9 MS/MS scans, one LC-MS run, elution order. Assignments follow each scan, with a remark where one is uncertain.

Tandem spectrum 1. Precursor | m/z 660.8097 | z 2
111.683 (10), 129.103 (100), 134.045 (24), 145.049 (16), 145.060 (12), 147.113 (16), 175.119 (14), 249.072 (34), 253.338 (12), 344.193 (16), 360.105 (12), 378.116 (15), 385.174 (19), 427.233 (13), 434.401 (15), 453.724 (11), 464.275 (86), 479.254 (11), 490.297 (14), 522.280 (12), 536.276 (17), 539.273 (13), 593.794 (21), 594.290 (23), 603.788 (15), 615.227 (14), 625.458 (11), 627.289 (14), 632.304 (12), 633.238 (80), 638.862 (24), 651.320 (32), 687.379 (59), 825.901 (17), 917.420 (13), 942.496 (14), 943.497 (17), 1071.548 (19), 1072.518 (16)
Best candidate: KTGASK(gg)PSAEDD picked at isotope +1 - likely, 75%
Fragment assignments: y1 (134.045), y2 (249.072), b6^2+ (344.193), y3-H2O (360.105), y3 (378.116), internal PSAE (385.174), b5-H2O (427.233), b10^2+ (536.276), b11^2+ (593.794), b11^2+ isotope (594.290), y6-H2O (615.227), y6 (633.238), b6 (687.379), b9 (942.496), b9 isotope (943.497), b10 (1071.548)

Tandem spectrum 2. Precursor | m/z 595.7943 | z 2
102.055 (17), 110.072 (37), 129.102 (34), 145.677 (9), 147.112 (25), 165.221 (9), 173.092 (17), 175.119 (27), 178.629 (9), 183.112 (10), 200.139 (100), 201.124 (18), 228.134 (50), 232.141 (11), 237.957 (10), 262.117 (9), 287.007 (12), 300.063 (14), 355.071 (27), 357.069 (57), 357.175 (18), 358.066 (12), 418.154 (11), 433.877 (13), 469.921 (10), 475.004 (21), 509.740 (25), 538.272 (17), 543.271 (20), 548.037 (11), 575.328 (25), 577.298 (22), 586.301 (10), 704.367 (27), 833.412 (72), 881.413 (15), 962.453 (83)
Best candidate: NLEEESAK(gg)R picked at isotope +1 - near certain, 99%
Theoretical neutral mass: 1188.5735 Da
Bonds covered: 6 of 8
Order not shown by the fragments: S6-K8
Fragment assignments: immonium E (102.055), y1 (175.119), a2 (200.139), b2 (228.134), b3 (357.175), y8^2+ (538.272), y4 (575.328), y5 (704.367), y6 (833.412), y7 (962.453)

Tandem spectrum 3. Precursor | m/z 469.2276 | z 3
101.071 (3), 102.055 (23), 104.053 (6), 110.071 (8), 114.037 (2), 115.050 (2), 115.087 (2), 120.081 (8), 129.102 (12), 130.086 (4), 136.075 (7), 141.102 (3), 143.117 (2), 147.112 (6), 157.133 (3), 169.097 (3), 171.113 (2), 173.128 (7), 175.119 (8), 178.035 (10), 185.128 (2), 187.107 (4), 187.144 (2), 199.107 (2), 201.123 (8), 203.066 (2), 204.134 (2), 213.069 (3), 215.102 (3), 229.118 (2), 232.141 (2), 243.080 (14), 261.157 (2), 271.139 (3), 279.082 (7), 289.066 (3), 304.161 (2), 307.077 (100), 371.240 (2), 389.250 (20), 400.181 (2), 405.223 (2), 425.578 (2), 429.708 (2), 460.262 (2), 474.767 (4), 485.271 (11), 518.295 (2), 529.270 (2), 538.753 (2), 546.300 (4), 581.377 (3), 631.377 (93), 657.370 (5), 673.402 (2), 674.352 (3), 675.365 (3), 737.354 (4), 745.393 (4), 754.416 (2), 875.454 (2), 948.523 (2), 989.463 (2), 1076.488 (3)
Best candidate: VDISDEAQK(gg)ER picked at isotope +2 - very likely, 90%
Theoretical neutral mass: 1402.6688 Da
Bonds covered: 8 of 10
Order not shown by the fragments: V1-D2, D5-E6
Fragment assignments: immonium Q (101.071), immonium E (102.055), y1 (175.119), a2 (187.107), b2 (215.102), y2 (304.161), y3-NH3 (529.270), y8^2+ (538.753), y3 (546.300), y4 (674.352), y5 (745.393), y7 (989.463), y8 (1076.488)

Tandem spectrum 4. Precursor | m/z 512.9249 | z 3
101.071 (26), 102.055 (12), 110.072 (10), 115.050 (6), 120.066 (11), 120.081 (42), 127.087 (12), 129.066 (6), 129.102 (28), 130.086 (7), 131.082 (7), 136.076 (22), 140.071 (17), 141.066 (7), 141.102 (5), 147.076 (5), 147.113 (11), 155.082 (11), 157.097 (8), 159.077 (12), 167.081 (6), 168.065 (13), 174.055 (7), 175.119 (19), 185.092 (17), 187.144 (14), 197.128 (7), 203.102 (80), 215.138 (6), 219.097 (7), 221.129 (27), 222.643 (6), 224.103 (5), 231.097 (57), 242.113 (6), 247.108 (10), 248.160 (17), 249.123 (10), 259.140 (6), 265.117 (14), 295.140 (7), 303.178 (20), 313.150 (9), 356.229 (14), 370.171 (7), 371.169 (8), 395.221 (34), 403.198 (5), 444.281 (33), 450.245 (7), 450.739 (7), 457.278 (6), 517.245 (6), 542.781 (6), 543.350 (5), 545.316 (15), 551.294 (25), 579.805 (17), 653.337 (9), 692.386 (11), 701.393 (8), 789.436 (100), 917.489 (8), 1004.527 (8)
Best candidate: TEFGPSQPFK(gg)GAR picked at isotope +1 - near certain, 99%
Theoretical neutral mass: 1534.7528 Da
Bonds covered: 10 of 12
Order not shown by the fragments: T1-E2, G11-A12
Fragment assignments: immonium Q (101.071), immonium E (102.055), immonium F (120.081), internal GP-CO (127.087), internal GA (129.066), internal GP (155.082), internal PS-CO (157.097), internal PS-H2O (167.081), y1 (175.119), internal PS (185.092), a2 (203.102), internal GPS-H2O (224.103), b2 (231.097), internal GPS (242.113), internal PSQ-H2O (295.140), y3 (303.178), internal PSQ (313.150), internal GPSQ (370.171), y6^2+ (395.221), y7-NH3^2+ (450.739), y9-NH3^2+ (542.781), y4 (545.316), y9^2+ (551.294), y10^2+ (579.805), y11^2+ (653.337), y5 (692.386), y6 (789.436), y7 (917.489), y8 (1004.527)

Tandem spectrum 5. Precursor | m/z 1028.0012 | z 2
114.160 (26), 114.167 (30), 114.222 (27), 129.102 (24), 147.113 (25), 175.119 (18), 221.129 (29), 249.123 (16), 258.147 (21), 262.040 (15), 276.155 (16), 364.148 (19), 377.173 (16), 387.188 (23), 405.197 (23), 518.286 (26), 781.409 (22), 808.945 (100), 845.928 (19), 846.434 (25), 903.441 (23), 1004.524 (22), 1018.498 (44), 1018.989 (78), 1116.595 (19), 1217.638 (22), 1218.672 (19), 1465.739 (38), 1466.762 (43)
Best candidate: TFDESKETINK(gg)EIEEK picked at isotope +1 - near certain, 98%
Theoretical neutral mass: 2052.9851 Da
Bonds covered: 9 of 15
Order not shown by the fragments: T1-F2, S5-E7, I9-E12
Fragment assignments: y1-H2O (129.102), y1 (147.113), a2 (221.129), b2 (249.123), y2-H2O (258.147), y2 (276.155), b3 (364.148), y3-H2O (387.188), y3 (405.197), y4 (518.286), y12^2+ (781.409), y13^2+ (845.928), y13^2+ isotope (846.434), y14^2+ (903.441), p-H2O^2+ (1018.498), p-NH3^2+ (1018.989), y8 (1116.595), y9 (1217.638)

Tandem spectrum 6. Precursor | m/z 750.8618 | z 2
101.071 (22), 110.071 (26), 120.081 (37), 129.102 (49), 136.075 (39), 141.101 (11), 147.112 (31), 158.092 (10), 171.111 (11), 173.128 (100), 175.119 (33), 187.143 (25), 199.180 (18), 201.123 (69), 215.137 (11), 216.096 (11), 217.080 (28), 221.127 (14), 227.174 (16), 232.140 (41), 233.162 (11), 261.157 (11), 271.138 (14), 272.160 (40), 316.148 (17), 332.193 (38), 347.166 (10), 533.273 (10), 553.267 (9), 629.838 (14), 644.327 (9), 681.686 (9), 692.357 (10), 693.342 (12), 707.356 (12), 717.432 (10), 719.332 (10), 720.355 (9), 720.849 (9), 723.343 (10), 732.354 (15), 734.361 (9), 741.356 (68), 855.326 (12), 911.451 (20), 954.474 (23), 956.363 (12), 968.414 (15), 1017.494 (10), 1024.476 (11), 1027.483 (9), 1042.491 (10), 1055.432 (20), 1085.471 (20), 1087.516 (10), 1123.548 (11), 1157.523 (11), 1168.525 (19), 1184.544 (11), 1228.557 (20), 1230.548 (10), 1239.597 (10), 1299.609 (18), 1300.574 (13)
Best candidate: SLAADMDDHVLK(gg)A picked at isotope +1 - near certain, 99%
Theoretical neutral mass: 1498.7086 Da
Bonds covered: 8 of 12
Order not shown by the fragments: S1-L2, D7-H9, K12-A13
Fragment assignments: immonium H (110.071), a2 (173.128), b2 (201.123), b3 (272.160), y2 (332.193), p-H2O^2+ (741.356), y7 (911.451), b9 (956.363), y8-H2O (1024.476), y8 (1042.491), b10 (1055.432), y9 (1157.523), b11 (1168.525), y10 (1228.557), y11 (1299.609)

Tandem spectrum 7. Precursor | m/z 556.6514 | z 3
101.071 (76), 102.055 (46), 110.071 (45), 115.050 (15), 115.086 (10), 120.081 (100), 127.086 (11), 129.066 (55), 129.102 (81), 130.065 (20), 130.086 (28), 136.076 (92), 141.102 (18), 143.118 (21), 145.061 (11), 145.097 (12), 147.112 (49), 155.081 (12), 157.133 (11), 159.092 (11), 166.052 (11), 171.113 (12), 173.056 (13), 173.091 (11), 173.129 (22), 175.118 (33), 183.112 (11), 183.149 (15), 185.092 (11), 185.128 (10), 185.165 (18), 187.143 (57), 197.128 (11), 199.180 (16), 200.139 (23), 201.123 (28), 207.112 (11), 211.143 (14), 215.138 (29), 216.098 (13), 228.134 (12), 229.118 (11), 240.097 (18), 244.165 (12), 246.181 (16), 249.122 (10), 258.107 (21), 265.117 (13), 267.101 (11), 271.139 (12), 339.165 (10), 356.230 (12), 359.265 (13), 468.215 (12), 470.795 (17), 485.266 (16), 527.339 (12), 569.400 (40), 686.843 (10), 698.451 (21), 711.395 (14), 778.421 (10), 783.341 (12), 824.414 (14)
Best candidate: GAEQVELK(gg)EPILVK picked at isotope +1 - near certain, 99%
Theoretical neutral mass: 1665.9301 Da
Bonds covered: 9 of 13
Order not shown by the fragments: G1-A2, Q4-E6, P10-I11
Fragment assignments: a2 (101.071), immonium E (102.055), b2 (129.066), y1-H2O (129.102), y1-NH3 (130.086), y1 (147.112), b3-H2O (240.097), y2 (246.181), b3 (258.107), y3 (359.265), b5-NH3 (468.215), y7^2+ (470.795), y8^2+ (527.339), y5 (569.400), y6 (698.451), b12^2+ (711.395)

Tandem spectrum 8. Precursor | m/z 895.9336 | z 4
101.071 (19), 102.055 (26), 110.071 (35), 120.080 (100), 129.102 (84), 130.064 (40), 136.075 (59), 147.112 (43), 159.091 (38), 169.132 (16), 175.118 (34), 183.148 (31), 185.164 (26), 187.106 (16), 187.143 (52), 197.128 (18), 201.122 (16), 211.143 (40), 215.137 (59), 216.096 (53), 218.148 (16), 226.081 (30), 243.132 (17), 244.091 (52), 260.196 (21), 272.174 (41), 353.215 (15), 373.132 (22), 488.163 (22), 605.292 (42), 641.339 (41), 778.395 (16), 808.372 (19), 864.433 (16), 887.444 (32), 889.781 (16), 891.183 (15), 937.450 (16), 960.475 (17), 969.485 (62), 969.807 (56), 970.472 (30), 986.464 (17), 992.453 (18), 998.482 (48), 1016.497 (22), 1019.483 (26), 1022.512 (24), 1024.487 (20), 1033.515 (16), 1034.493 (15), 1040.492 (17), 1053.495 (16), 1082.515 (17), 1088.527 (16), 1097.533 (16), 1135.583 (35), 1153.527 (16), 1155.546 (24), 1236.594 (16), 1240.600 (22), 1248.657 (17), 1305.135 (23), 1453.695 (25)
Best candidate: NEEDVSPSLEGLTEK(gg)EINTLNDWETKFEAK picked at isotope +1 - toss-up, 55%; NEEDVSPSLEGLTEKEINTLNDWETK(gg)FEAK picked at isotope +1 - long shot, 35%
Localization is not certain.
Fragment assignments, taking the likeliest candidate: immonium E (102.055), immonium F (120.080), y1-H2O (129.102), y1 (147.112), immonium W (159.091), y2-NH3 (201.122), a2 (216.096), y2 (218.148), b2-H2O (226.081), b2 (244.091), b3 (373.132), b4 (488.163), p-H2O^4+ (891.183), y24^3+ (969.485), y25^3+ (998.482), y9 (1153.527), y18^2+ (1155.546), y20^2+ (1240.600), y21^2+ (1305.135), y24^2+ (1453.695)

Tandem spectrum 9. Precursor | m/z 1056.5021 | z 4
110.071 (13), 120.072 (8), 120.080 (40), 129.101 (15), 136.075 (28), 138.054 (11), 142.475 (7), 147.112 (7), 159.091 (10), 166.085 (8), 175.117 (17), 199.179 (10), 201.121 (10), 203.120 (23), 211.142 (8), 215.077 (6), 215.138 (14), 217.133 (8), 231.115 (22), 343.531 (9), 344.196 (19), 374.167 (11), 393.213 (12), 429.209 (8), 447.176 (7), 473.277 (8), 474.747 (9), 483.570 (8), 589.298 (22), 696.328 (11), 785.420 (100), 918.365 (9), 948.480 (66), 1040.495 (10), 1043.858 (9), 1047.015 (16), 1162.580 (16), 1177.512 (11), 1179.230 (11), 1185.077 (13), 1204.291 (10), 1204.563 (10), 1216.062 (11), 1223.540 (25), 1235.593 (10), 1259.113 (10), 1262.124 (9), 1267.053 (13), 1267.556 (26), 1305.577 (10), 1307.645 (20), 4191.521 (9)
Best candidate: VMLIYDGLHYDALALSPFEGAEEDFDM(ox)TIYPVGK(gg)DR picked at isotope +2 - very likely, 90%
Theoretical neutral mass: 4219.9758 Da
Bonds covered: 9 of 35
Order not shown by the fragments: V1-M2, I4-A12, L13-L15, P17-I29, P31-V32, G33-D35
Fragment assignments: immonium H (110.071), immonium F (120.080), immonium Y (136.075), y1 (175.117), internal LS (201.121), a2 (203.120), internal TI (215.138), b2 (231.115), b3 (344.196), internal PFE (374.167), y6^2+ (393.213), y7^2+ (474.747), y4 (589.298), b12^2+ (696.328), y6 (785.420), y7 (948.480), y20^2+ (1223.540), y21^2+ (1267.053), y21^2+ isotope (1267.556)

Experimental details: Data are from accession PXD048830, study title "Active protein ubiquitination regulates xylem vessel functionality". Derived from Arabidopsis thaliana. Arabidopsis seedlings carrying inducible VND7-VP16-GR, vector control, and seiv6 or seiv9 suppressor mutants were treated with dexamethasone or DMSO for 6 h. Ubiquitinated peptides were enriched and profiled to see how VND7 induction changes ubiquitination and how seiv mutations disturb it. Sample details: material: seedling; treatment: dexamethasone (DEX); dose: 10 uM; time: 6 h; medium: Murashige and Skoog medium; extract: ubiquitin remnant (K-ε-GG) peptide immunoprecipitation. Digested with trypsin. For these measurements the instrument was Q Exactive Plus and fragmentation was done by HCD.